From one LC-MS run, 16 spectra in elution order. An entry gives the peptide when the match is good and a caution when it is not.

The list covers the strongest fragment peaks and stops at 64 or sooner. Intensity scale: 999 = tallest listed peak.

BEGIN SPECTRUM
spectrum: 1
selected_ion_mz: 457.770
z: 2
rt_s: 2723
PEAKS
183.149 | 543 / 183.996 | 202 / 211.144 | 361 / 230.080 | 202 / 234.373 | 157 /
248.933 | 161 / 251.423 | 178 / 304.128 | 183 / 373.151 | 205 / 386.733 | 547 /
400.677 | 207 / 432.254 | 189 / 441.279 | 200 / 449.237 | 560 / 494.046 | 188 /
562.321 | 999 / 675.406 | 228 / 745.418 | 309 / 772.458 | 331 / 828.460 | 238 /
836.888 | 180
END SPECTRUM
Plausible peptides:
#1 AAPIIHHR (prob. 99%)
Modified residues: none; Formula: C41H67N15O9; Explained intensity: 56%; Bond coverage: 4 of 7; Organism: Chlorobaculum tepidum
Assigned peaks: 449.237 = y_3, 562.321 = y_4, 675.406 = y_5, 772.458 = y_6, 386.733 = y_6 2+, 183.149 = internal PI-CO, 211.144 = internal PI

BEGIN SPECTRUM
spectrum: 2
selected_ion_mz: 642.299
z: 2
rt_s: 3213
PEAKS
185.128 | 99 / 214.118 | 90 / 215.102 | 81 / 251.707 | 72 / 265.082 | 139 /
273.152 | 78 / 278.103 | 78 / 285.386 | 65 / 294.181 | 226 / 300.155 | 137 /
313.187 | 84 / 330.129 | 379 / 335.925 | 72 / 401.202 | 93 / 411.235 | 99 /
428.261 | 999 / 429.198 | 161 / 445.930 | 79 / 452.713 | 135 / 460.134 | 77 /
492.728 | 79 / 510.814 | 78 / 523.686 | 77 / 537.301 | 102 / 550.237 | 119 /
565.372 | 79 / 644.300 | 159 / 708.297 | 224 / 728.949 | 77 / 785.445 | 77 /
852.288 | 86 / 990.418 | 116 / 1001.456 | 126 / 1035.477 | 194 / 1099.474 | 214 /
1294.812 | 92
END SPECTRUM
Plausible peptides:
#1 AIDAM[Oxidation]NDKDFK (prob. 60%)
Assigned peaks: 294.181 = y_2, 537.301 = y_4, 492.728 = y_8 2+, 1099.474 = y_9, 550.237 = y_9 2+, 185.128 = b_2, 300.155 = b_3, 990.418 = b_9, 1035.477 = y_9-CH4SO, 429.198 = b_8-H2O 2+

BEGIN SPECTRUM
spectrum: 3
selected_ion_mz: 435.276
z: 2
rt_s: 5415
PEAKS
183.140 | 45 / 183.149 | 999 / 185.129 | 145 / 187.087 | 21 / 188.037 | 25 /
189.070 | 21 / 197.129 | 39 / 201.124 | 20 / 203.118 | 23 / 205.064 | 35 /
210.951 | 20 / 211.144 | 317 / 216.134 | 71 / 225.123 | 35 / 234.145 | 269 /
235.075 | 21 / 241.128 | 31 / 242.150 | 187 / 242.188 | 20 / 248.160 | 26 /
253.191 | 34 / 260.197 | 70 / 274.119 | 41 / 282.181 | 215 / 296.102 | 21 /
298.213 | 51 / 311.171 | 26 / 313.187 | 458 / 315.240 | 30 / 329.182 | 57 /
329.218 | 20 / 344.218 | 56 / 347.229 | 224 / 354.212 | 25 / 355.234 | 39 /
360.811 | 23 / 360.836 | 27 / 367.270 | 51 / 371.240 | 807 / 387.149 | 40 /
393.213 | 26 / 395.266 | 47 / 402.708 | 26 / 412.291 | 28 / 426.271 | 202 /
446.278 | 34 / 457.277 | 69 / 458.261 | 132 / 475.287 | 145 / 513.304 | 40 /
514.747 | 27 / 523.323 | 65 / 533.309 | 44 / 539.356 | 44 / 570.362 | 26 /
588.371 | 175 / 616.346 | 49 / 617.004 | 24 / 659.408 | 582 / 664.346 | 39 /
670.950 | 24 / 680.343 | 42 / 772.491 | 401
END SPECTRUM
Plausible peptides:
#1 PLAIQLSK (prob. 99%)
Modified residues: none; Formula: C40H72N10O11; Explained intensity: 72%; Bond coverage: 6 of 7; Organism: Chlorobaculum tepidum
Assigned peaks: 234.145 = y_2, 347.229 = y_3, 475.287 = y_4, 588.371 = y_5, 659.408 = y_6, 772.491 = y_7, 211.144 = b_2, 282.181 = b_3, 395.266 = b_4, 523.323 = b_5, 216.134 = y_2-H2O, 329.218 = y_3-H2O, 457.277 = y_4-H2O, 458.261 = y_4-NH3, 570.362 = y_5-H2O, 183.149 = a_2, 367.270 = a_4, 426.271 = p-H2O 2+, 185.129 = internal LA, 201.124 = internal LS, 242.150 = internal IQ, 298.213 = internal LAI, 311.171 = internal QLS-H2O, 313.187 = internal AIQ, 329.182 = internal QLS, 355.234 = internal IQL

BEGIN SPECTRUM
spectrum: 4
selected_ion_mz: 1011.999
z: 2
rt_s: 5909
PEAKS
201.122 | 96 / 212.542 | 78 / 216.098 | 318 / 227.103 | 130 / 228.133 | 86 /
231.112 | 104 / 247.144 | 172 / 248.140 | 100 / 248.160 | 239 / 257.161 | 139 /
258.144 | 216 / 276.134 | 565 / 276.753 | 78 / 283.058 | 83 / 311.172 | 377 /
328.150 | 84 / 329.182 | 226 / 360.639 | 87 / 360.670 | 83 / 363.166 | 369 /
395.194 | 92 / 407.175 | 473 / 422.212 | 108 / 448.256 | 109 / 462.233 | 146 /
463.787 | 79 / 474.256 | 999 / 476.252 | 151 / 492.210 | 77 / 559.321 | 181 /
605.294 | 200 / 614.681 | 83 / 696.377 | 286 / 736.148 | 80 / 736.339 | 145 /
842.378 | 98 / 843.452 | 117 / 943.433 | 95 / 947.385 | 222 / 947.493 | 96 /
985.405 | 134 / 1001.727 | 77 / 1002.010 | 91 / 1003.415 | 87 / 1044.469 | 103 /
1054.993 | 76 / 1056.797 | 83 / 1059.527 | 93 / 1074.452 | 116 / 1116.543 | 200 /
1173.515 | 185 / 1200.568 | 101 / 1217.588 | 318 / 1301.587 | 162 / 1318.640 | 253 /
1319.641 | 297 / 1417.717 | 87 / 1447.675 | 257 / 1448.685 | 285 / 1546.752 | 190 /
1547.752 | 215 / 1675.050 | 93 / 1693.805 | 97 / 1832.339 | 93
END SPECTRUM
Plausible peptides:
#1 ISQFVETTGSEFHNAVQK via the M+1 peak (prob. 99%)
Modified residues: none; Formula: C89H136N24O30; Explained intensity: 43%; Bond coverage: 11 of 17; Organism: Chlorobaculum tepidum
Assigned peaks: 559.321 = y_5, 696.377 = y_6, 843.452 = y_7, 1059.527 = y_9, 1116.543 = y_10, 1217.588 = y_11, 1318.640 = y_12, 1447.675 = y_13, 1546.752 = y_14, 1693.805 = y_15, 201.122 = b_2, 329.182 = b_3, 476.252 = b_4, 257.161 = y_2-H2O, 258.144 = y_2-NH3, 1200.568 = y_11-NH3, 311.172 = b_3-H2O, 448.256 = a_4, 363.166 = internal SQF, 422.212 = internal HNAV, 462.233 = internal SQFV, 1319.641 = y_12 13C, 1448.685 = y_13 13C, 1547.752 = y_14 13C

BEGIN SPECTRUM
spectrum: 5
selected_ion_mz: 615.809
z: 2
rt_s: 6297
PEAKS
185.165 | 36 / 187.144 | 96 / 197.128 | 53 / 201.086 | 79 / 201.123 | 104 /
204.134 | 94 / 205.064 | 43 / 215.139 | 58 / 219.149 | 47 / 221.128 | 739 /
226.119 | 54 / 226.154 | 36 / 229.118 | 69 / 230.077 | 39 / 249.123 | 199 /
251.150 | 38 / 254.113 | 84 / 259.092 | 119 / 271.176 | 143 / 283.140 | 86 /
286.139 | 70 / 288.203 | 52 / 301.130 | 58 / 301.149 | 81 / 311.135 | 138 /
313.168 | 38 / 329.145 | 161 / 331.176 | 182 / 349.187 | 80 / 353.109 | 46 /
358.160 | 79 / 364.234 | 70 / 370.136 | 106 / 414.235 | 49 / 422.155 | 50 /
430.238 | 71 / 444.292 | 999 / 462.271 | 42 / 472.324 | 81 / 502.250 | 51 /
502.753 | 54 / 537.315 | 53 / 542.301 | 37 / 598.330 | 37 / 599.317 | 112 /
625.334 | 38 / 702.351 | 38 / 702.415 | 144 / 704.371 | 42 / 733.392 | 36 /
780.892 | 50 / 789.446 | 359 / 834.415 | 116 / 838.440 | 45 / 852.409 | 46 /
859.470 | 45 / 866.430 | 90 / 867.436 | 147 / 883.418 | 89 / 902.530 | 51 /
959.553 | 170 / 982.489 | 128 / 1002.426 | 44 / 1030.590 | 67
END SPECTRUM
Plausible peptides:
#1 TFVEEYIW[Oxidation]K (prob. 60%)
Assigned peaks: 349.187 = y_2, 462.271 = y_3, 625.334 = y_4, 313.168 = y_4 2+, 883.418 = y_6, 982.489 = y_7, 249.123 = b_2, 331.176 = y_2-H2O, 221.128 = a_2, 358.160 = internal VEE, 422.155 = internal EEY

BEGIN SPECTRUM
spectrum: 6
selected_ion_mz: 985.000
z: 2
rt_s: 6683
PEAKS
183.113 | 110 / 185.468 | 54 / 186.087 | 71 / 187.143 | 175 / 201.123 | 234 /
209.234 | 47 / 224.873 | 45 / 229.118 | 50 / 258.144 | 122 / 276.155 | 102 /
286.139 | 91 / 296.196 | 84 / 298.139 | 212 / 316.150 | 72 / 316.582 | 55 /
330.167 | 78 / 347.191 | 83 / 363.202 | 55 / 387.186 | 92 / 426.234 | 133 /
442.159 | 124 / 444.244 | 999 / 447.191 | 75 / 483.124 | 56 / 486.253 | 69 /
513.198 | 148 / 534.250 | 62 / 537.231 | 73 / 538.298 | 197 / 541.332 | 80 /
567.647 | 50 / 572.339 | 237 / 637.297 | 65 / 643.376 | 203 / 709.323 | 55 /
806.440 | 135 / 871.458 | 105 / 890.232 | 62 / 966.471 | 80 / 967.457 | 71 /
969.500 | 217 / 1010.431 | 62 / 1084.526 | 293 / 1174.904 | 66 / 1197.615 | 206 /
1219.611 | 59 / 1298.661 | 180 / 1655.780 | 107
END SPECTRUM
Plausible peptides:
#1 VTLGDGQTIDYYAKPAEK (prob. 99%)
Modified residues: none; Formula: C88H137N21O30; Explained intensity: 74%; Bond coverage: 13 of 17; Organism: Chlorobaculum tepidum
Assigned peaks: 276.155 = y_2, 347.191 = y_3, 444.244 = y_4, 572.339 = y_5, 643.376 = y_6, 806.440 = y_7, 969.500 = y_8, 1084.526 = y_9, 1197.615 = y_10, 1298.661 = y_11, 1655.780 = y_15, 201.123 = b_2, 486.253 = b_5, 258.144 = y_2-H2O, 330.167 = y_3-NH3, 426.234 = y_4-H2O, 534.250 = y_9-NH3 2+, 183.113 = b_2-H2O, 296.196 = b_3-H2O, 186.087 = internal GQ, 229.118 = internal ID, 286.139 = internal LGD, 298.139 = internal PAE, 363.202 = internal YAK, 387.186 = internal TLGD, 442.159 = internal DYY, 513.198 = internal DYYA

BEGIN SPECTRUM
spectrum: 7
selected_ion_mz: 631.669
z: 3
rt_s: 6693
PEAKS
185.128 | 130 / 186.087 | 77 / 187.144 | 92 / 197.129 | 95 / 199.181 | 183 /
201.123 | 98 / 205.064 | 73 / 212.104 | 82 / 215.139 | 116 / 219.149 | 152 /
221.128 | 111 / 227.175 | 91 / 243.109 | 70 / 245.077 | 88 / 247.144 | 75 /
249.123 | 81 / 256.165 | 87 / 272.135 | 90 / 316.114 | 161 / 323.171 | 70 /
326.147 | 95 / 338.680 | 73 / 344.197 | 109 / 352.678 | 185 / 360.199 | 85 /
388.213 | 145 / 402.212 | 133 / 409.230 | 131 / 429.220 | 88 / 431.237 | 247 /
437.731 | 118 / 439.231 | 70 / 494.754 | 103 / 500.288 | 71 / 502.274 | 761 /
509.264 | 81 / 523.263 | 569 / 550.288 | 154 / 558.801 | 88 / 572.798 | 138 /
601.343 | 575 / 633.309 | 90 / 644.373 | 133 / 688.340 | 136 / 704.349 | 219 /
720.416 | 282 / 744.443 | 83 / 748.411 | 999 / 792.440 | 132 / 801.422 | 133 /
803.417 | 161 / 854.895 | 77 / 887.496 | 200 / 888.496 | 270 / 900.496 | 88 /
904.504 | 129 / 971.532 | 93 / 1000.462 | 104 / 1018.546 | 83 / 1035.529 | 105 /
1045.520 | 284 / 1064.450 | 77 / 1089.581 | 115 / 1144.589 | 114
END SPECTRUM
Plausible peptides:
#1 TSHLGHAVANGVFVAAANR via the M+1 peak (prob. 99%)
Modified residues: none; Formula: C82H130N28O24; Explained intensity: 57%; Bond coverage: 13 of 18; Organism: Chlorobaculum tepidum
Assigned peaks: 360.199 = y_3, 431.237 = y_4, 502.274 = y_5, 601.343 = y_6, 748.411 = y_7, 904.504 = y_9, 1018.546 = y_10, 1089.581 = y_11, 326.147 = b_3, 439.231 = b_4, 633.309 = b_6, 704.349 = b_7, 352.678 = b_7 2+, 803.417 = b_8, 402.212 = b_8 2+, 437.731 = b_9 2+, 494.754 = b_10 2+, 1045.520 = b_11, 523.263 = b_11 2+, 1144.589 = b_12, 572.798 = b_12 2+, 272.135 = y_2-NH3, 186.087 = internal AN, 219.149 = internal VF-CO, 243.109 = internal ANG, 247.144 = internal VF

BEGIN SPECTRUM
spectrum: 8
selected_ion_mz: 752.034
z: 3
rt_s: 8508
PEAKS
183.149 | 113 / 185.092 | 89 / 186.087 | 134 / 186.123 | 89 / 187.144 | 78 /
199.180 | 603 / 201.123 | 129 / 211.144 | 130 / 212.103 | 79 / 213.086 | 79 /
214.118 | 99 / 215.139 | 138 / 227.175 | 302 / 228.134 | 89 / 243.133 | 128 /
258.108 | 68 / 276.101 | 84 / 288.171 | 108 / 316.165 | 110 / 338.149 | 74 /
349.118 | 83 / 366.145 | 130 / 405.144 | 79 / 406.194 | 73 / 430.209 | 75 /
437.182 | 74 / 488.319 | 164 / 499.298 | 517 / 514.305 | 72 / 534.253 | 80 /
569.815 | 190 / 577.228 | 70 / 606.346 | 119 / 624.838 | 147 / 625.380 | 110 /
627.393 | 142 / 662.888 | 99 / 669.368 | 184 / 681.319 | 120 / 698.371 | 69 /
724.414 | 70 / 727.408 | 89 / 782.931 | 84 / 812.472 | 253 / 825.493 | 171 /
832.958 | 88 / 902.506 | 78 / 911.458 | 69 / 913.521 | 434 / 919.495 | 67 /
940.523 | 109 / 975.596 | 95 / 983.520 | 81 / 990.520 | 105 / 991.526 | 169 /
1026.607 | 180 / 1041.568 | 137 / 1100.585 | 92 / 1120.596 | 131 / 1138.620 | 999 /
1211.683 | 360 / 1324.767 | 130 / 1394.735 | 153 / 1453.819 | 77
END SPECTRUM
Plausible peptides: no peptide assigned

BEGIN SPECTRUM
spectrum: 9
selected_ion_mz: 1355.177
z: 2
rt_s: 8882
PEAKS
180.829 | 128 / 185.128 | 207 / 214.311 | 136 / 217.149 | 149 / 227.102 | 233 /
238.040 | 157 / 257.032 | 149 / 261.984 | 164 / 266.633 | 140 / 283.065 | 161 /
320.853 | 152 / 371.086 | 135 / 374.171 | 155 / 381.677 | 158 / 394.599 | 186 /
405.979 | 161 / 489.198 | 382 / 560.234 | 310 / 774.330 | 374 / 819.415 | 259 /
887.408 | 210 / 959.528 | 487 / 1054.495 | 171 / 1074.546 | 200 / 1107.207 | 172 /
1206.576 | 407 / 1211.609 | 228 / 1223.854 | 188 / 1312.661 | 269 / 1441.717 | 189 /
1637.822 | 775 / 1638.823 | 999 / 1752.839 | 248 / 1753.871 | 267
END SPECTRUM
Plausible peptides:
#1 AILPEFDAVDPVETHDASTNALINR via the M+1 peak (prob. 90%)
Modified residues: none; Formula: C118H186N32O41; Explained intensity: 54%; Bond coverage: 8 of 24; Organism: Chlorobaculum tepidum
Assigned peaks: 959.528 = y_9, 1074.546 = y_10, 1211.609 = y_11, 1312.661 = y_12, 1441.717 = y_13, 1637.822 = y_15, 819.415 = y_15 2+, 1752.839 = y_16, 185.128 = b_2, 374.171 = internal PEF, 489.198 = internal PEFD, 560.234 = internal PEFDA, 1638.823 = y_15 13C

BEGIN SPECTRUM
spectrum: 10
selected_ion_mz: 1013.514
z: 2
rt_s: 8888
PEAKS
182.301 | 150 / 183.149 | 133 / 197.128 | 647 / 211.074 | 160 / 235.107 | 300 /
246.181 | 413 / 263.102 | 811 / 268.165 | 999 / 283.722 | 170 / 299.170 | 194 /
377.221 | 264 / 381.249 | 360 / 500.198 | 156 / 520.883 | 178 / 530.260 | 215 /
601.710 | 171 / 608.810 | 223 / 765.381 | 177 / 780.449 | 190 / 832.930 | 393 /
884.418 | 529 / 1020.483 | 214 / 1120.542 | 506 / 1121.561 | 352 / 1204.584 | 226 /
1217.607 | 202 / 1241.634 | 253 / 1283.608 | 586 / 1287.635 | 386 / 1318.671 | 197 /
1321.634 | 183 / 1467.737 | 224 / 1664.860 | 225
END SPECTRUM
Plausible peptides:
#1 FDVPVAIYHVSGEYAMVK via the M+1 peak (prob. 90%)
Modified residues: none; Formula: C95H141N21O26S; Explained intensity: 48%; Bond coverage: 7 of 17; Organism: Chlorobaculum tepidum
Assigned peaks: 246.181 = y_2, 377.221 = y_3, 884.418 = y_8, 1120.542 = y_10, 1283.608 = y_11, 1467.737 = y_13, 263.102 = b_2, 235.107 = a_2, 268.165 = internal PVA, 381.249 = internal PVAI

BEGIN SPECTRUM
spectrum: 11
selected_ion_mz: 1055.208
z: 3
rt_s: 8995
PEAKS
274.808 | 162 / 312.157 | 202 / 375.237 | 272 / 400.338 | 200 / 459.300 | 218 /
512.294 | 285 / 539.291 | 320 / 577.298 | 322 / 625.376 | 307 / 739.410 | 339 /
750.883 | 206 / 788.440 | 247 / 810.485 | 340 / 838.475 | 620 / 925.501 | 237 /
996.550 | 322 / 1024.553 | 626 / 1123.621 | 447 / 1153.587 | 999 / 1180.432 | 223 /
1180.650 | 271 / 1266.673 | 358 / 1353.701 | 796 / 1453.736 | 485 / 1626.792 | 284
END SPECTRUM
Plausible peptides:
#1 VARPDLSVWVGTGDGDALSIGGNHYIHTVR via the M+1 peak (prob. 99%)
Modified residues: none; Formula: C139H216N42O43; Explained intensity: 80%; Bond coverage: 15 of 29; Organism: Chlorobaculum tepidum
Assigned peaks: 375.237 = y_3, 512.294 = y_4, 625.376 = y_5, 788.440 = y_6, 925.501 = y_7, 1153.587 = y_10, 577.298 = y_10 2+, 1266.673 = y_11, 1353.701 = y_12, 539.291 = b_5, 739.410 = b_7, 838.475 = b_8, 1024.553 = b_9, 1123.621 = b_10, 1180.650 = b_11, 1453.736 = b_14, 810.485 = a_8

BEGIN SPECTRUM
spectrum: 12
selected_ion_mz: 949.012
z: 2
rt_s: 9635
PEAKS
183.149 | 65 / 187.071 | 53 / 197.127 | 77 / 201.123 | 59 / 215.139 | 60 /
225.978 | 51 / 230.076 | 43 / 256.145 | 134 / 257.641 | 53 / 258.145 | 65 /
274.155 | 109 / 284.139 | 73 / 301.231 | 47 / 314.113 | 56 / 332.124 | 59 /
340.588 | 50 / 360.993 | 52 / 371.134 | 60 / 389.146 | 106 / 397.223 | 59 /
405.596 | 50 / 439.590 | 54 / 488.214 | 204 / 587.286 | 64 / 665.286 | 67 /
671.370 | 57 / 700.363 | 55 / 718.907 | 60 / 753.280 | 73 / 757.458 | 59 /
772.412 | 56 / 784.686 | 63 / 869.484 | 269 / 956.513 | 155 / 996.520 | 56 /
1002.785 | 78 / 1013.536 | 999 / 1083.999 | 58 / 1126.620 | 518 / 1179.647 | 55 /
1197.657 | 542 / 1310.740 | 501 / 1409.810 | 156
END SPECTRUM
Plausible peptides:
#1 VGEW[Oxidation]VLAIGSPLGENLAR (prob. 40%)
Assigned peaks: 869.484 = y_8, 956.513 = y_9, 1013.536 = y_10, 1126.620 = y_11, 1197.657 = y_12, 1310.740 = y_13, 1409.810 = y_14, 488.214 = b_4, 587.286 = b_5, 700.363 = b_6, 1179.647 = y_12-H2O, 258.145 = a_3, 187.071 = internal GE, 314.113 = internal EW[Oxidation]-H2O, 332.124 = internal EW[Oxidation], 371.134 = internal GEW[Oxidation]-H2O, 389.146 = internal GEW[Oxidation]

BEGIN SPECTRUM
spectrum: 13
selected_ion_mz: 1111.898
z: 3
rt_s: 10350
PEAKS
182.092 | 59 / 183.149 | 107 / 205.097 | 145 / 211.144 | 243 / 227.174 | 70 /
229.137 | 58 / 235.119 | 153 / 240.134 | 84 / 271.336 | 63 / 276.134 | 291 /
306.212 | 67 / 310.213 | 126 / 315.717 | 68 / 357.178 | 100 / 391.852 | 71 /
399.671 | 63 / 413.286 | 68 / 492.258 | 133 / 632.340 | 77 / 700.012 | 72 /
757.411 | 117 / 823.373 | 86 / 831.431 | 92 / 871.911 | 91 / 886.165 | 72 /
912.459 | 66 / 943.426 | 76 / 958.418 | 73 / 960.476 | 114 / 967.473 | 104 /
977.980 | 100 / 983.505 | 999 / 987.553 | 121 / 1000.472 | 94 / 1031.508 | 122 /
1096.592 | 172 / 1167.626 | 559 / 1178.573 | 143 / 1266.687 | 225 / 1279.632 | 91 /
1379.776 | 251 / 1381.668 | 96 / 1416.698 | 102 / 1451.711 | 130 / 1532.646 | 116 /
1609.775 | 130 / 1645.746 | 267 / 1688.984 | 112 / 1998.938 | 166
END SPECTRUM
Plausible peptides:
#1 FGALLEKLDIPHPEYGTATTFAEAQEITNR via the M+1 peak (prob. 90%)
Modified residues: none; Formula: C150H230N38O48; Explained intensity: 23%; Bond coverage: 12 of 29; Organism: Chlorobaculum tepidum
Assigned peaks: 632.340 = y_5, 831.431 = y_7, 960.476 = y_8, 1031.508 = y_9, 1178.573 = y_10, 1279.632 = y_11, 1451.711 = y_13, 1609.775 = y_15, 1998.938 = y_18, 205.097 = b_2, 276.134 = b_3, 987.553 = b_9

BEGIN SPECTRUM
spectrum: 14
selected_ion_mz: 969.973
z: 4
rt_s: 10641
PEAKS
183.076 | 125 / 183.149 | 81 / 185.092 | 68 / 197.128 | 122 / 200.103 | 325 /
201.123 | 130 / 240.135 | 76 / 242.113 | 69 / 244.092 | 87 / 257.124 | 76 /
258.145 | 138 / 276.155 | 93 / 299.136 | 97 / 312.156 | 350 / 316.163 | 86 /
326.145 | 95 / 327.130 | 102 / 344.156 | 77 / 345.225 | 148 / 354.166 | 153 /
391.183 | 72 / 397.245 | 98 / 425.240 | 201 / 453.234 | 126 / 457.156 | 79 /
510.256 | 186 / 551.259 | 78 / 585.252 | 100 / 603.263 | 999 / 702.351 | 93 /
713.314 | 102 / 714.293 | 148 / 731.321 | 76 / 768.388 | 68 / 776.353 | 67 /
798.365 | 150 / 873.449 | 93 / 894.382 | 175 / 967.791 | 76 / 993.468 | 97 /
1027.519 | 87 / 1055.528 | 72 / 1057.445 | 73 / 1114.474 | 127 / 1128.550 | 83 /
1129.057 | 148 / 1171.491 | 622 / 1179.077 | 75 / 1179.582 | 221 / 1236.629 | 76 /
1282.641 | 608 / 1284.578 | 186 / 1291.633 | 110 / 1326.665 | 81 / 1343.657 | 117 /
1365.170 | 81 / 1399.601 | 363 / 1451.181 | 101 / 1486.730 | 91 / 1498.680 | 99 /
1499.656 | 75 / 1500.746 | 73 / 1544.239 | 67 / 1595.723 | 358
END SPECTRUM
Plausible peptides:
#1 ISVGEGM[Oxidation]VSVGDFSHTFSFEGSVVNLFYYRSDAVR via the M+2 peak (prob. 55%)
Assigned peaks: 345.225 = y_3, 702.351 = y_11 2+, 873.449 = y_15 2+, 1128.550 = y_19 2+, 1179.077 = y_20 2+, 201.123 = b_2, 1284.578 = b_25-H2O 2+, 1129.057 = y_19 2+ 13C, 1179.582 = y_20 2+ 13C

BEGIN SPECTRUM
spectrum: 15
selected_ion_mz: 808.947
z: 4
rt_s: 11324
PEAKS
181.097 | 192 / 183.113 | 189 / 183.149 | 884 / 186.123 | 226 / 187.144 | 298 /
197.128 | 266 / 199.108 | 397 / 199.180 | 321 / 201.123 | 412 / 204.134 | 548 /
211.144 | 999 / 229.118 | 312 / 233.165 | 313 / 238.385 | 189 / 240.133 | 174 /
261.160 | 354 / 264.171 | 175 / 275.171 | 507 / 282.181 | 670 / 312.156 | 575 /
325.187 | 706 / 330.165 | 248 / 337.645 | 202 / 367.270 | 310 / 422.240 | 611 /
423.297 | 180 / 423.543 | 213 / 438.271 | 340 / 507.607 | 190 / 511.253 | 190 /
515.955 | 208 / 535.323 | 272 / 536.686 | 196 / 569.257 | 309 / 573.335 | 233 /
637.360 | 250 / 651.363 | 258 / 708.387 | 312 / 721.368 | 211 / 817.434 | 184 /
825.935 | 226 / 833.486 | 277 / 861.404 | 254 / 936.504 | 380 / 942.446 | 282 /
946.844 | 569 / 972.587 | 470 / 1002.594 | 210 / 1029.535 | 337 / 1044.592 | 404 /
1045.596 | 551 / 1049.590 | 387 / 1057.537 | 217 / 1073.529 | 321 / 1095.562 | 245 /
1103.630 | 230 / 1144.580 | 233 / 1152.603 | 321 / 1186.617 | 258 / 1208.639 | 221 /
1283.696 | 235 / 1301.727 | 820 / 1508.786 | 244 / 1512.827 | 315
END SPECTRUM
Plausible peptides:
#1 APLIFQDLDRLNAIVNHPTMPVQIIFAGK via the M+1 peak (prob. 50%)
#2 APLIFQDLDRLN[Deamidated]AIVNHPTMPVQIIFAGK (prob. 15%)
#3 APLIFQDLDRLNAIVN[Deamidated]HPTMPVQIIFAGK (prob. 10%)
#4 APLIFQDLDR[Deamidated]LNAIVNHPTMPVQIIFAGK (prob. 5%)
Organism: Chlorobaculum tepidum
Assigned peaks for the leading candidate: 204.134 = y_2, 275.171 = y_3, 422.240 = y_4, 535.323 = y_5, 438.271 = y_8 2+, 972.587 = y_9, 1103.630 = y_10, 1301.727 = y_12, 651.363 = y_12 2+, 282.181 = b_3, 186.123 = y_2-H2O, 264.171 = b_3-H2O, 1152.603 = b_10-NH3, 325.187 = internal PVQ

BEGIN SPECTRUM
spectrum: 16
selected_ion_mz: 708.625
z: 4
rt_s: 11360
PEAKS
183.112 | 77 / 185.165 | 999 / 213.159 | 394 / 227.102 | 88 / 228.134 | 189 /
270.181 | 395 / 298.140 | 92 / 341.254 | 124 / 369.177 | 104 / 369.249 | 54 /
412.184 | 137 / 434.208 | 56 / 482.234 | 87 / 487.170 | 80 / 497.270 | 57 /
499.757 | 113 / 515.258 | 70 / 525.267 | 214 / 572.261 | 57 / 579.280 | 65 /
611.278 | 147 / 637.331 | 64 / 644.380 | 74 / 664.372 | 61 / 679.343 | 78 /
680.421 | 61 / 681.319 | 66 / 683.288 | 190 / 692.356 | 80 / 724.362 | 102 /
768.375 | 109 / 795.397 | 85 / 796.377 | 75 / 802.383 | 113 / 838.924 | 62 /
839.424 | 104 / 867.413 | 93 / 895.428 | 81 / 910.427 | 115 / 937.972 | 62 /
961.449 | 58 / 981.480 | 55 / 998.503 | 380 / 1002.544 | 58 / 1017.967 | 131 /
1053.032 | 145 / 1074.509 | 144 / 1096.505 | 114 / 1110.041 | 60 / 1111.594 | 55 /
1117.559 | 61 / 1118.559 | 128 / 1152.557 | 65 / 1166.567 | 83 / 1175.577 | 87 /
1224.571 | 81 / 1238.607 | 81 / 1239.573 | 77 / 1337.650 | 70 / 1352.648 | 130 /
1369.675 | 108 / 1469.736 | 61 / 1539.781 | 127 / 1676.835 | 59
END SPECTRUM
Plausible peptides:
#1 VIGVLNMTDVLHAVEELPVHDD[Dehydrated]HIAL (prob. 40%)
#2 VIGVLNMTDVLHAVEELPVHD[Dehydrated]DHIAL (prob. 40%)
Organism: Chlorobaculum tepidum
Assigned peaks for the leading candidate: 802.383 = y_7, 998.503 = y_9, 499.757 = y_9 2+, 1111.594 = y_10, 1369.675 = y_12, 1539.781 = y_14, 1676.835 = y_15, 838.924 = y_15 2+, 1053.032 = y_19 2+, 1118.559 = y_20 2+, 1175.577 = y_21 2+, 213.159 = b_2, 270.181 = b_3, 369.249 = b_4, 839.424 = b_23 3+, 1166.567 = y_21-H2O 2+, 185.165 = a_2, 341.254 = a_4, 228.134 = internal LN, 487.170 = internal HDD[Dehydrated]H, 683.288 = internal PVHDD[Dehydrated]H

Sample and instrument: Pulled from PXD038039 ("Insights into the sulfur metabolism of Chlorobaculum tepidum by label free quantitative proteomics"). organism=Chlorobaculum tepidum TLS. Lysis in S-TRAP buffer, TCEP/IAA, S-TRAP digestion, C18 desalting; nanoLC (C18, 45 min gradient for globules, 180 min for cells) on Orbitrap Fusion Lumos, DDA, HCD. The sample: material: whole cell lysate; time: 20 hours post incubation. Enzymatic digestion was performed using trypsin. Fragmentation technique: HCD.